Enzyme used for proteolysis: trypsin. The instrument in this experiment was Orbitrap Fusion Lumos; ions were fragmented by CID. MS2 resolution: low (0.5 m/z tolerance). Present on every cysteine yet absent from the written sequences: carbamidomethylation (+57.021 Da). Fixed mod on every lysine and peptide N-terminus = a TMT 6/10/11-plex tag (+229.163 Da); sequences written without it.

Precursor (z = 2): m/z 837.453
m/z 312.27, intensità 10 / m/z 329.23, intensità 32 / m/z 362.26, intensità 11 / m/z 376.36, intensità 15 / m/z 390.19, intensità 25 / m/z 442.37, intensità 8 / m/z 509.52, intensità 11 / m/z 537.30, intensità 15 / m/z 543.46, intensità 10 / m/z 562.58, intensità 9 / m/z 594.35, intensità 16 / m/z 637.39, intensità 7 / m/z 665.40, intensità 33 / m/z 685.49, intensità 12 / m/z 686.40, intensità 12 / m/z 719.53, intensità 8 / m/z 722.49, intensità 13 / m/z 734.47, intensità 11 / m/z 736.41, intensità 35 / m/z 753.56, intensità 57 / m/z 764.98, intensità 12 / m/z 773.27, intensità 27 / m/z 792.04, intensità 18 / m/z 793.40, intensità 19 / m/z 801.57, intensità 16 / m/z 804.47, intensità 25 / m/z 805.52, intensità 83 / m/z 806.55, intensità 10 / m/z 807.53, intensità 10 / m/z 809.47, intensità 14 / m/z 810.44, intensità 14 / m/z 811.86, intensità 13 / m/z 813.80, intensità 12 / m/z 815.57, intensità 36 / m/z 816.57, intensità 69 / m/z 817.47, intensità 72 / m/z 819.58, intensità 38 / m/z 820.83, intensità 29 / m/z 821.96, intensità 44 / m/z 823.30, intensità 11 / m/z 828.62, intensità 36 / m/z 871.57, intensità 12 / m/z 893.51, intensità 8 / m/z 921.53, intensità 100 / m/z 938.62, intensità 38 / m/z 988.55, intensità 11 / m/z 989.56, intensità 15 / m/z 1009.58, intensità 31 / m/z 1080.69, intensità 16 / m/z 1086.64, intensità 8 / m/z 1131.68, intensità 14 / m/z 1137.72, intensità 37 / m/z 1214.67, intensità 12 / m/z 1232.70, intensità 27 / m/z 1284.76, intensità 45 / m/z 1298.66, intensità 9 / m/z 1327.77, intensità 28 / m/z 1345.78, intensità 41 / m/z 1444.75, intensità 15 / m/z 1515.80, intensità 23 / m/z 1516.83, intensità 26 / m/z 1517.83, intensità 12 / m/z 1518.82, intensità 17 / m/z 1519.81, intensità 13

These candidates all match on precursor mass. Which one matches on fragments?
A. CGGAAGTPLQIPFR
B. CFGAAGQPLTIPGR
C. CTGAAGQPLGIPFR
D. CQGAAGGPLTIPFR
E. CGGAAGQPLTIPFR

B fits best. The b and y ions that match come to 4 for A, 19 for B, 2 for C, 2 for D and 2 for E.

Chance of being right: 0.99
Explained peaks:
312.27  y3-NH3
329.23  y3
362.26  a1
390.19  b1
442.37  y4
537.30  b2
543.46  y5
594.35  b3
637.39  a4
665.40  b4
719.53  b5-NH3
736.41  b5
753.56  y7
793.40  b6
828.62  precursor-H2O²⁺
893.51  a7
921.53  b7
938.62  y9
1009.58  y10
1080.69  y11
1131.68  b9
1137.72  y12
1214.67  b10-H2O
1232.70  b10
1284.76  y13
1327.77  b11-H2O
1345.78  b11